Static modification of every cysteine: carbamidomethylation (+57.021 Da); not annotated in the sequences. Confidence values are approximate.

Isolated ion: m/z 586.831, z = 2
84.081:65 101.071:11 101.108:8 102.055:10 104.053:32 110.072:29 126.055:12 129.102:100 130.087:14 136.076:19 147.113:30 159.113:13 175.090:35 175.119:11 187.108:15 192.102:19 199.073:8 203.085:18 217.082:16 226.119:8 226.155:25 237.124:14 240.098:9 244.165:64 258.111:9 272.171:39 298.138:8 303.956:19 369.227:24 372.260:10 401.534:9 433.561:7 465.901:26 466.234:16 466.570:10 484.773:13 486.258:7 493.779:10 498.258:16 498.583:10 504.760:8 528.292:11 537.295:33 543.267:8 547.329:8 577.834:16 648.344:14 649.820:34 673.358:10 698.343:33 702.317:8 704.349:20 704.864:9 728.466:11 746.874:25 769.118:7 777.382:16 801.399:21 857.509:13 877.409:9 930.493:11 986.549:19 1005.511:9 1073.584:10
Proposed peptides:
1. VSEEDKLKPK	99%
Modifications: none | Elemental formula: C51H89N13O18 | Monoisotopic mass: 1171.6449 Da | Intensity explained: 43% | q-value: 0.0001 | Source protein: Probable leucine--tRNA ligase, mitochondrial (Lars2, Q8VDC0) | Organism: Mus musculus | Observed mass: 1171.647 Da | Stretches of unproven order: D5-L7
Fragment matches:
84.081 65 immonium K-NH3
101.071 11 ?
101.108 8 immonium K
102.055 10 immonium E
104.053 32 ?
110.072 29 ?
126.055 12 ?
129.102 100 y1-H2O
130.087 14 y1-NH3
136.076 19 ?
147.113 30 y1
159.113 13 a2
175.090 35 ?
175.119 11 ?
187.108 15 b2
192.102 19 ?
199.073 8 ?
203.085 18 ?
217.082 16 ?
226.119 8 ?
226.155 25 y2-H2O
237.124 14 ?
240.098 9 ?
244.165 64 y2
258.111 9 ?
272.171 39 ?
298.138 8 b3-H2O
303.956 19 ?
369.227 24 ?
372.260 10 y3
401.534 9 ?
433.561 7 ?
465.901 26 ?
466.234 16 ?
466.570 10 ?
484.773 13 y8-H2O^2
486.258 7 internal EDKL
493.779 10 y8^2
498.258 16 ?
498.583 10 ?
504.760 8 ?
528.292 11 y9-H2O^2
537.295 33 y9^2
543.267 8 ?
547.329 8 ?
577.834 16 ?
648.344 14 ?
649.820 34 ?
673.358 10 ?
698.343 33 ?
702.317 8 ?
704.349 20 ?
704.864 9 ?
728.466 11 y6
746.874 25 ?
769.118 7 ?
777.382 16 ?
801.399 21 b7
857.509 13 y7
877.409 9 ?
930.493 11 ?
986.549 19 y8
1005.511 9 ?
1073.584 10 y9

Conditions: The biological material was derived from Mus musculus. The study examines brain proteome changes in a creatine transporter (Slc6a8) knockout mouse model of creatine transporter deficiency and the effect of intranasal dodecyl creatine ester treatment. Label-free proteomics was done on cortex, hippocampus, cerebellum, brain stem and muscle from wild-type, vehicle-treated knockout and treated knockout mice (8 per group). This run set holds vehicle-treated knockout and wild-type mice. Tissue proteins run briefly into an SDS-PAGE gel, single band excised, trypsin digested; label-free shotgun LC-MS/MS on a Q Exactive HF; Mascot search against mouse SwissProt. The enzyme used for digestion was trypsin. How were the spectra acquired? On Q Exactive HF, using HCD.